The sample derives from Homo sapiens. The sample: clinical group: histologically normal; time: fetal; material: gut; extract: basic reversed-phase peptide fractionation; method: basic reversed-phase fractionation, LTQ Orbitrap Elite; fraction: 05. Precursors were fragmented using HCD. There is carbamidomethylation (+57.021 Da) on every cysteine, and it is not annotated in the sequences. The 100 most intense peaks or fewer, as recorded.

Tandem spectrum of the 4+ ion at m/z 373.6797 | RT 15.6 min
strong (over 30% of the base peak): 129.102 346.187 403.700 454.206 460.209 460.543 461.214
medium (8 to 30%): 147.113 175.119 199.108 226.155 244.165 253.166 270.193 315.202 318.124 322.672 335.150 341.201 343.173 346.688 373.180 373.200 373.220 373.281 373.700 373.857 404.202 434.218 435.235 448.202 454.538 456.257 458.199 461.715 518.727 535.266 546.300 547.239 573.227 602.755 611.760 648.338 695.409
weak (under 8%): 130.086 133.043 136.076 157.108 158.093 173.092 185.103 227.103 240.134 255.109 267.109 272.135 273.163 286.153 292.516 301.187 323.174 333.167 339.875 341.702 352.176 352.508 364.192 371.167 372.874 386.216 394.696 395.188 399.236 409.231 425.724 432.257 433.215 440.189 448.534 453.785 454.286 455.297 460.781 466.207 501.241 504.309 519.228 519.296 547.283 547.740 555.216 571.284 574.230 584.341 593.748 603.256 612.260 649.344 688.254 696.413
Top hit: IREGDDDRTVCR (0.99)
Modified residues: only the fixed ones; Elemental formula: C57H98N22O23S; Mass error: +0.1 ppm; Cleavages seen: 11 of 11; Organism: Homo sapiens; Measured neutral mass: 1490.690 Da
Annotated peaks:
m/z 133.043: Imm-C(cam)
m/z 157.108: y1-H2O
m/z 158.093: y1-NH3
m/z 175.119: y1
m/z 253.166: b2-NH3
m/z 270.193: b2
m/z 272.135: internal DR
m/z 286.153: internal RE
m/z 318.124: y2-NH3
m/z 335.150: y2
m/z 343.173: internal REG
m/z 346.187: y5++
m/z 346.688: y5++ isotope
m/z 373.180: internal DRT
m/z 394.696: y6-H2O++
m/z 395.188: y6-NH3++
m/z 399.236: b3
m/z 403.700: y6++
m/z 404.202: y6++ isotope
m/z 434.218: y3
m/z 456.257: b4
m/z 458.199: internal REGD
m/z 460.209: y11+++
m/z 460.543: y11+++ isotope
m/z 518.727: y8++
m/z 519.228: y8++ isotope
m/z 535.266: y4
m/z 547.239: y9++
m/z 547.740: y9++ isotope
m/z 571.284: b5
m/z 602.755: y10-H2O++
m/z 603.256: y10-H2O++ isotope
m/z 611.760: y10++
m/z 612.260: y10++ isotope